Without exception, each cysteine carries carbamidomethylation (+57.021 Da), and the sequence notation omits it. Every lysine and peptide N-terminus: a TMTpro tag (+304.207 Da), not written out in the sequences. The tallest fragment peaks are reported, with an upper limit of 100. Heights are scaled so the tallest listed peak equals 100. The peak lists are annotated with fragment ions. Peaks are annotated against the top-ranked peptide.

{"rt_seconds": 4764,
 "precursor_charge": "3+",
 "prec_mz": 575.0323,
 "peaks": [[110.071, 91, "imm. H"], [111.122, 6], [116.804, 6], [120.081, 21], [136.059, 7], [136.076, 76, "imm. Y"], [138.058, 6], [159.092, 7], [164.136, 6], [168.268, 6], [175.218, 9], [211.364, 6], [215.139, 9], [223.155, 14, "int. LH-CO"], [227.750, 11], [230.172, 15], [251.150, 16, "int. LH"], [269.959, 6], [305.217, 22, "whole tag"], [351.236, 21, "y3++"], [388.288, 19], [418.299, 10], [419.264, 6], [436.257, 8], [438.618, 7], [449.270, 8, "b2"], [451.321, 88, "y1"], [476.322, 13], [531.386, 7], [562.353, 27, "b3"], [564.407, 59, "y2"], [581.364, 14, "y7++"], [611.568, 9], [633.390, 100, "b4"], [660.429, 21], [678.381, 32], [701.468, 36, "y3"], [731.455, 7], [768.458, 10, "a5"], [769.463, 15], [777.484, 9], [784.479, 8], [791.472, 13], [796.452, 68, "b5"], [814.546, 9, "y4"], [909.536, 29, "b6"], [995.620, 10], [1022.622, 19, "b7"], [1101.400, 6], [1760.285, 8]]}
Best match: SGIAYILHLK (prob. 99%)
PTMs: only the fixed ones
Formula: C69[13C]14H137N15[15N]4O19
Monoisotopic mass: 1722.0689 Da
Mass error: +3.6 ppm
Share of listed intensity explained: 68%
Neutral mass: 1722.075 Da
Residues the ladder does not order: S1-G2

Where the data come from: Organism of origin: Homo sapiens. Sample details: material: cells. The sample was digested using trypsin. Dissociation method: HCD.